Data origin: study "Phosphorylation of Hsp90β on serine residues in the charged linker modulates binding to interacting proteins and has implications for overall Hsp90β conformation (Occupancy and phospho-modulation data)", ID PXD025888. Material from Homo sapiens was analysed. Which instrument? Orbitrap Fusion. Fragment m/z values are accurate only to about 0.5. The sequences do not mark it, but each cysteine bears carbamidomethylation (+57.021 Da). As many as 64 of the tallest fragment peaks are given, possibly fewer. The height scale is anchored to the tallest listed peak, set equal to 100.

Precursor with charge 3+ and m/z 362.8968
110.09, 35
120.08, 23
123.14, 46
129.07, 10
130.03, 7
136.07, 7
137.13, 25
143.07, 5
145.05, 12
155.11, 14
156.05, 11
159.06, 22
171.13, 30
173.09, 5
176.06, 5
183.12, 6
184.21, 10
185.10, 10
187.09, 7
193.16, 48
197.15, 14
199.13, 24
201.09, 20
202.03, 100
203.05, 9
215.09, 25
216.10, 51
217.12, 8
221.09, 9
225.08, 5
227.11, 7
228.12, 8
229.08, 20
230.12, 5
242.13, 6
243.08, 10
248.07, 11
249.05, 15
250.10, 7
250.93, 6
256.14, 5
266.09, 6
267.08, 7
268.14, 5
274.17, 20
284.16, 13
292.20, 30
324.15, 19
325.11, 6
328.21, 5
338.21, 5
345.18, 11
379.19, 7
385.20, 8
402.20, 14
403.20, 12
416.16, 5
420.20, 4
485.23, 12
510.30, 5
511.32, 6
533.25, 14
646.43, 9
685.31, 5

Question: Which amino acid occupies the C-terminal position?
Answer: Residue: lysine (K).

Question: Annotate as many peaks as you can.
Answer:
155.11,y1 +K(+8.01)
292.20,y2 +H
420.20,y3 +Q
533.25,y4 +L
646.43,y5 +L
216.10,y5+++
199.13,b2 +VV
328.21,b3 +E
221.09,b4++ +L
137.13,y1-H2O
274.17,y2-H2O
402.20,y3-H2O
171.13,a2
110.09,immonium H

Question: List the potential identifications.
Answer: VVELLLQHK(+8.01) (confidence 99%)

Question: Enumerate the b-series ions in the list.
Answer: b2, b3 and b4.

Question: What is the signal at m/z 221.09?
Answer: The annotation at m/z 221.09 is b4++, which stands for the first 4 residues (VVEL), charge 2+.